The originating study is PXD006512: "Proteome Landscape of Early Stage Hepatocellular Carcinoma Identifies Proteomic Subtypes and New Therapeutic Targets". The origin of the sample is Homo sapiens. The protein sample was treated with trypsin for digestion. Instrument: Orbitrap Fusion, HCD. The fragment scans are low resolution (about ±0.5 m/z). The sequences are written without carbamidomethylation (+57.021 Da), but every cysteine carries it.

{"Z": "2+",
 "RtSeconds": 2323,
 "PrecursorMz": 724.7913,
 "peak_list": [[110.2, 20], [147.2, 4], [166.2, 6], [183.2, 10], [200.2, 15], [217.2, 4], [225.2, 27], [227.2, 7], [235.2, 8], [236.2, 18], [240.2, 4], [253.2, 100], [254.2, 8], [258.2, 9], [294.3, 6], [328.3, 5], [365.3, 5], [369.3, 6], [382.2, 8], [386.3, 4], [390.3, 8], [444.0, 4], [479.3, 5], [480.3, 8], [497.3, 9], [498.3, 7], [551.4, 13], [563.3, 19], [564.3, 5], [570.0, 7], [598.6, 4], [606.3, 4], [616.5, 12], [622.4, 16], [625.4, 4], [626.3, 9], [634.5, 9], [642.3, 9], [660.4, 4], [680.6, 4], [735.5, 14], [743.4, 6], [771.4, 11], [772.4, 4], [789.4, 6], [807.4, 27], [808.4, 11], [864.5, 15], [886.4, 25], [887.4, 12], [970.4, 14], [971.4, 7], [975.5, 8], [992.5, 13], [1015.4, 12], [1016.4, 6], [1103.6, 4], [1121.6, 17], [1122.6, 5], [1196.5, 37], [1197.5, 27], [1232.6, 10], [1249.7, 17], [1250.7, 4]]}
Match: DHPEYPFHDEY - confident, 99%
Protein match: Aldo-keto reductase family 1 member D1 (AKR1D1, P51857); Location: 316-326; Species: Homo sapiens; Observed mass: 1447.568 Da; Residues the ladder does not order: D1-H2, P3-E4, P6-F7, H8-E10
Fragment assignments: 110.2: imm. H | 225.2: a2 | 235.2: b2-H2O | 236.2: b2-NH3 | 253.2: b2 | 479.3: b4 | 563.3: y4 | 564.3: y4+i | 634.5: b10²⁺ | 642.3: b5 | 789.4: y6-H2O | 807.4: y6 | 808.4: y6+i | 886.4: b7 | 887.4: b7+i | 970.4: y7 | 971.4: y7+i | 1196.5: y9 | 1197.5: y9+i